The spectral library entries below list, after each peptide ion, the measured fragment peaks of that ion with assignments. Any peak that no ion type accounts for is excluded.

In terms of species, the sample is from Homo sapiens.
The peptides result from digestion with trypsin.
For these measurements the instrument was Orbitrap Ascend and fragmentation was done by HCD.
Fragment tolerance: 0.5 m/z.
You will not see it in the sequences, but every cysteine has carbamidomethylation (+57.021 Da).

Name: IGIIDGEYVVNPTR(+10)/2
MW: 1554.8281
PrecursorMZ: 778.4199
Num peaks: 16
136.04 40 immonium Y
171.06 12 b2
185.05 14 y1
284.15 39 b3
286.10 12 y2
383.19 14 y3
480.18 14 y4-NH3
497.23 22 y4
596.35 26 y5
695.48 27 y6
858.50 45 y7
859.38 12 y7 M+1
987.52 14 y8
1044.55 61 y9
1159.56 100 y10
1272.65 41 y11
Reliability: 99%